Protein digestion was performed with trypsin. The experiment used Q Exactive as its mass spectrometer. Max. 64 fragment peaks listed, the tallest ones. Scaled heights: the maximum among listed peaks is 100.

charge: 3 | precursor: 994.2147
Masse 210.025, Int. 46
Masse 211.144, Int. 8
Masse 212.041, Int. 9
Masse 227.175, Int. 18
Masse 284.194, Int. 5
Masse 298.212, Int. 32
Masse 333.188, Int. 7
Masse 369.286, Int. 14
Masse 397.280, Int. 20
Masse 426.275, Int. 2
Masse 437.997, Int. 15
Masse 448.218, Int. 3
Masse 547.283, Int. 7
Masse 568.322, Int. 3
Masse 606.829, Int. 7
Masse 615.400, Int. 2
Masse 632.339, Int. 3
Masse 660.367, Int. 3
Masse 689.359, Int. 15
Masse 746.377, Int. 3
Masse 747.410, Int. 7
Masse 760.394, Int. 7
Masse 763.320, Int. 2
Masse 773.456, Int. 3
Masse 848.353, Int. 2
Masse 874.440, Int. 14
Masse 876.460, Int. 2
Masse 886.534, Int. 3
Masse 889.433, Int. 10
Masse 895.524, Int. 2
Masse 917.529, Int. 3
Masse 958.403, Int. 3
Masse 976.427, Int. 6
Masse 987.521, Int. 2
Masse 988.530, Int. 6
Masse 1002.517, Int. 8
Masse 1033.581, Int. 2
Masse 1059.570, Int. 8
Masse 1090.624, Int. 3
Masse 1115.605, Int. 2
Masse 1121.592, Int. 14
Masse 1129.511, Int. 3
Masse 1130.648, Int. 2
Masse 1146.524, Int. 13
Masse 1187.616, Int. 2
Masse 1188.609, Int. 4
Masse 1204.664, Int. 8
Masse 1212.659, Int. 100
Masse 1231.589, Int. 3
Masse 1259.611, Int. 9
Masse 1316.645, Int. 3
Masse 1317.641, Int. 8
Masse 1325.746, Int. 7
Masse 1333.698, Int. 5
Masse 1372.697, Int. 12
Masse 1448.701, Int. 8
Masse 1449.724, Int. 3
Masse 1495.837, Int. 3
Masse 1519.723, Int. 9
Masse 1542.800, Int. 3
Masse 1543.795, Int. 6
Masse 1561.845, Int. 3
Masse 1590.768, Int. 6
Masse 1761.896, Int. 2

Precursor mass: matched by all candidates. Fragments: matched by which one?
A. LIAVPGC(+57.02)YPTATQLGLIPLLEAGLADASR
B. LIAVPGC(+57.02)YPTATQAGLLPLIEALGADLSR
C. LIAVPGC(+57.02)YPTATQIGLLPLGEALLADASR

Answer: A
Count of matched b and y ions: 18 for A, 5 for B and 15 for C.

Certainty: secure, 99%
Peak labels: y12 1212.659 | b3 298.212 | b4 397.280 | b2 227.175 | y7 689.359 | a4 369.286 | b8 874.440 | b13 1372.697 | y9 889.433 | y10 1002.517 | IP internal 211.144 | y12^2+ 606.829 | y3 333.188 | y8 760.394 | y13 1325.746 | precursor-NH3^3+ 988.530 | b15 13C 1543.795 | y26-NH3^2+ 1333.698 | IAV internal 284.194 | b15 1542.800 | y15 1495.837 | y6 632.339 | y4 448.218 | y11 1115.605